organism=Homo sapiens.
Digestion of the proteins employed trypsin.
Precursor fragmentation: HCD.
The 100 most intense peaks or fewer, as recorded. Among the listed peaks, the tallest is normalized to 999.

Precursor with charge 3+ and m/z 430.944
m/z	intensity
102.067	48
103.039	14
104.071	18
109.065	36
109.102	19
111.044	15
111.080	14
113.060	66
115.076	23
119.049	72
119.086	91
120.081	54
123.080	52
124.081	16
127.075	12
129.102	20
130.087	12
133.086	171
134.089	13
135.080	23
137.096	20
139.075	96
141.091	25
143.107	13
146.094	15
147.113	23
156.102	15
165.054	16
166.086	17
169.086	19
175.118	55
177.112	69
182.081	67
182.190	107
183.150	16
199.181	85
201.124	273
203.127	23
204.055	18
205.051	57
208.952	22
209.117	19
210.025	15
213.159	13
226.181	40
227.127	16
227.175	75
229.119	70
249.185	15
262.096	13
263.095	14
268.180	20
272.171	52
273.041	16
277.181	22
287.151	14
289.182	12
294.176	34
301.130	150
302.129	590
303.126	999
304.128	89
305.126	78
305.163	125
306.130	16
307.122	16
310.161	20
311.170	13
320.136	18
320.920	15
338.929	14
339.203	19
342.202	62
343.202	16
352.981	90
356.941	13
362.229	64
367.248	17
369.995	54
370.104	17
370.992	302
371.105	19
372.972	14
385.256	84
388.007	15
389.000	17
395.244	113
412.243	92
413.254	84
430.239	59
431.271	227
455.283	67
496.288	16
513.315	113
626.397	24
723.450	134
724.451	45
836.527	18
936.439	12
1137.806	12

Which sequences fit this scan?
DILLLPLQLPR
Assignment confidence: high, 99%

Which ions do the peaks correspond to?
* 175.118 = y1
* 201.124 = a2
* 229.119 = b2
* 272.171 = y2
* 342.202 = b3
* 343.202 = b3 13C
* 362.229 = y6^2
* 385.256 = y3
* 455.283 = b4
* 496.288 = y4-NH3
* 513.315 = y4
* 626.397 = y5
* 723.450 = y6
* 724.451 = y6 13C
* 836.527 = y7

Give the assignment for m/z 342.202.
The peak at m/z 342.202 belongs to b3, i.e. the first 3 residues (DIL), charge 1+.

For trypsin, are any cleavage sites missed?
No.